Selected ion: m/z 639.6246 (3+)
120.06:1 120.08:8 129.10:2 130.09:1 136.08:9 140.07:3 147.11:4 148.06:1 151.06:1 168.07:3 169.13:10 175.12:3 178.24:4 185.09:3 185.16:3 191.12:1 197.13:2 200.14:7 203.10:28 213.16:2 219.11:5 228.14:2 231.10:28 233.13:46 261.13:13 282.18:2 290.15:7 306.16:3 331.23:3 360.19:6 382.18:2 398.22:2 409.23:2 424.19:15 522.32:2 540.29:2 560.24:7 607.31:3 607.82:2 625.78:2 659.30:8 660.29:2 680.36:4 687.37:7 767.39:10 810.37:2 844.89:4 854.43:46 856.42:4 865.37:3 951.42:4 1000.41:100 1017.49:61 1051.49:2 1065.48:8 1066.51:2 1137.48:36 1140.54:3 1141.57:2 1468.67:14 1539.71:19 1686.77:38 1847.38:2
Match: TEFAAFLHPEDHSEMR, probability 0.99
Elemental formula: C84H121N23O27S
Bond coverage: 9 of 15
Precursor neutral mass: 1915.852 Da
Residues the ladder does not order: T1-E2, A5-F6, P9-D11, H12-E14
Assigned peaks: y8 at 1000.41 | y14 at 1686.77 | y9 at 1137.48 | a2 at 203.10 | b2 at 231.10 | y13 at 1539.71 | y12 at 1468.67 | immonium F at 120.08 | y5 at 659.30 | FAA internal at 290.15 | y9-H2O 2+ at 560.24 | FA internal at 219.11 | y2 at 306.16 | y1 at 175.12 | y10 2+ at 625.78 | FLH internal at 398.22 | FA-CO internal at 191.12

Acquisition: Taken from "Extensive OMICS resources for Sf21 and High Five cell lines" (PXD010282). The study's record names Spodoptera frugiperda and Trichoplusia ni. Conditions of this sample: strain: High Five; material: cells; extract: tryptic peptides, high pH reversed-phase prefractionated; method: MaxQuant Andromeda peak list, HCD FTMS. Proteolysis: trypsin. Peaks come from MaxQuant's processed lists, in which most multiply charged fragments are given as 1+.